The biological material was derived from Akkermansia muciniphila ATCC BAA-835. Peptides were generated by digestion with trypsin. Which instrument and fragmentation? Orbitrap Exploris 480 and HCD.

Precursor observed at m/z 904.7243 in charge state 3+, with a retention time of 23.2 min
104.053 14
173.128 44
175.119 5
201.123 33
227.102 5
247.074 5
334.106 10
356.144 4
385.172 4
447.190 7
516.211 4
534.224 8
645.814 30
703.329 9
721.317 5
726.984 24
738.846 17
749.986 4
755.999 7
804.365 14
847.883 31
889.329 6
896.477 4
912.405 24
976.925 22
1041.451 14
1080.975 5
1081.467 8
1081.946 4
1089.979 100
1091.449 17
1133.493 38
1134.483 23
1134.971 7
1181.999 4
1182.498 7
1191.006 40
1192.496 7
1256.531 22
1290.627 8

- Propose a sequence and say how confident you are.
  SLMDSPEEESMADGSSSSSAPRPAMR
Confidence: near certain, 99%

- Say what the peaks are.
  175.119 = y_1, 1290.627 = y_13, 645.814 = y_13^2, 703.329 = y_14^2, 738.846 = y_15^2, 804.365 = y_16^2, 847.883 = y_17^2, 912.405 = y_18^2, 976.925 = y_19^2, 1041.451 = y_20^2, 1089.979 = y_21^2, 1133.493 = y_22^2, 1191.006 = y_23^2, 1256.531 = y_24^2, 201.123 = b_2, 447.190 = b_4, 534.224 = b_5, 1080.975 = y_21-H2O^2, 1081.467 = y_21-NH3^2, 1181.999 = y_23-H2O^2, 1182.498 = y_23-NH3^2, 516.211 = b_5-H2O, 173.128 = a_2, 227.102 = int(PE), 247.074 = int(MD), 334.106 = int(MDS), 356.144 = int(PEE), 104.053 = imm(M)

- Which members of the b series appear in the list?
  b2, b4 and b5.

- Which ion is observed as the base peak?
  The peak at m/z 1089.979 is the ion y_21^2, which here means the last 21 residues (PEEESMADGSSSSSAPRPAMR), charge 2+.

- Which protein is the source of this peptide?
  Uncharacterized protein (Amuc_1910, B2UNK8), residues 356 to 381.

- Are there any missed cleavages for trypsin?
  None present.